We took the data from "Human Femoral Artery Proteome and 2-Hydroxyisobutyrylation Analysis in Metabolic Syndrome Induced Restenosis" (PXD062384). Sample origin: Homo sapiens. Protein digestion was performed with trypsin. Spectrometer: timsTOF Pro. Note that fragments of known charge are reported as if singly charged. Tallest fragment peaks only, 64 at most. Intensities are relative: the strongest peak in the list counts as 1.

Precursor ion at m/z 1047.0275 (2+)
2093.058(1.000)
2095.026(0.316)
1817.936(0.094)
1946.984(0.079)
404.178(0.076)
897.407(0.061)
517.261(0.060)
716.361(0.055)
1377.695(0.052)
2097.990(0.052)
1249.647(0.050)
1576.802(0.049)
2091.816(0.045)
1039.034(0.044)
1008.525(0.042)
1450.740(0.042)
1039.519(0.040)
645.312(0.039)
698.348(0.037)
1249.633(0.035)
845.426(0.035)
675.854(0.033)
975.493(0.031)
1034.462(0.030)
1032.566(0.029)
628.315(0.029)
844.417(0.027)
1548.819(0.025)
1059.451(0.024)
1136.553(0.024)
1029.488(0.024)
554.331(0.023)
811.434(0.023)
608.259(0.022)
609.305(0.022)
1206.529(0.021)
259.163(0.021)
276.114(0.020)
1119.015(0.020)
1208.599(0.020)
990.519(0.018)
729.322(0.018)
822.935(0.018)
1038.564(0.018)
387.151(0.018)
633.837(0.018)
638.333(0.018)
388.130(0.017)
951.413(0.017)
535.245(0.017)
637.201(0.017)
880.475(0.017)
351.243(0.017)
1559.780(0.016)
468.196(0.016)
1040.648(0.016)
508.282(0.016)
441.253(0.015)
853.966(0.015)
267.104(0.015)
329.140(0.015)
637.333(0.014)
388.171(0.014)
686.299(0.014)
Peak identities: 276.114 is y2 +EQ, 404.178 is y3 +Q, 517.261 is y4 +I, 645.312 is y5 +Q, 716.361 is y6 +A, 844.417 is y7 +Q, 508.282 is b4, 637.333 is b5 +E, 1136.553 is b9, 1249.647 is b10 +L, 1377.695 is b11 +Q, 1576.802 is b13 +AQ, 1817.936 is b15 +IQ, 1946.984 is b16 +E, 387.151 is y3-17, 698.348 is y6-18, 1559.780 is b13-17, 2093.058 is precursor
Best candidate: KLHEEEIQELQAQIQEQ
Match confidence: very strong
Elemental formula: C89H145N25O33
Theoretical neutral mass: 2092.0437 Da
Precursor error: -1.5 ppm
Share of listed intensity explained: 55%
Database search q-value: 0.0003
Protein match: Vimentin (VIM, P08670)
Organism: Homo sapiens
Order not shown by the fragments: K1-E4, E6-E9